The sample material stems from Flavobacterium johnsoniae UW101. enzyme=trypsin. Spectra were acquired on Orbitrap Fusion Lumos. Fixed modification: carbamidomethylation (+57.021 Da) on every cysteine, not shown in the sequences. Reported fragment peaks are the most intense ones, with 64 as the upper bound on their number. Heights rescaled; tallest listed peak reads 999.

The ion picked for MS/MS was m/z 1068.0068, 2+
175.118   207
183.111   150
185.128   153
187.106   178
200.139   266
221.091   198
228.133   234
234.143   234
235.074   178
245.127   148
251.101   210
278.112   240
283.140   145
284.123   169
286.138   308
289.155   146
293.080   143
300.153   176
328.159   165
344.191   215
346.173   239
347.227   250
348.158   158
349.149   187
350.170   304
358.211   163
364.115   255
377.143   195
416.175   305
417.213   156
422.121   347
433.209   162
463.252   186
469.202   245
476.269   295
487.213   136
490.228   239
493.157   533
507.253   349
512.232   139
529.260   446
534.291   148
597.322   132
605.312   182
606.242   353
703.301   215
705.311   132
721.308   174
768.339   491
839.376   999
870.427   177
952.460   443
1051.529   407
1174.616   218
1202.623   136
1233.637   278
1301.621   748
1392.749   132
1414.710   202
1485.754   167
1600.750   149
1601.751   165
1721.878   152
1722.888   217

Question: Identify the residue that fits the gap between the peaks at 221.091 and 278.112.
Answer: Gap of 57.021 observed, consistent with residue mass 57.021 for glycine (G).

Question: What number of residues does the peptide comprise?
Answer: Residues: 20.

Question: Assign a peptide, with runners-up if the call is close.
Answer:
1. YGGSGLDAISYVIAM[+31.9898]EEISK (90%)

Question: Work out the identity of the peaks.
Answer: 221.091 (b_2+), 234.143 (y_2+), 278.112 (b_3+), 286.138 (internal-GLD), 300.153 (internal-LDA), 347.227 (y_3+), 348.158 (internal-IAM[+31.9898]), 350.170 (internal-SYV), 364.115 (internal-AM[+31.9898]E), 422.121 (internal-M[+31.9898]EE), 463.252 (internal-ISYV), 476.269 (y_4+), 493.157 (internal-AM[+31.9898]EE), 605.312 (y_5+), 703.301 (b_8-H2O+), 721.308 (b_8+), 768.339 (y_6+), 839.376 (y_7+), 952.460 (y_8+), 1051.529 (y_9+), 1301.621 (y_11+), 1414.710 (y_12+), 1485.754 (y_13+)

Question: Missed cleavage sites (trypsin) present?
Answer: None were missed.

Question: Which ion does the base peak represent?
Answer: The annotation at m/z 839.376 is y_7+, which stands for the last 7 residues (AMEEISK), charge 1+.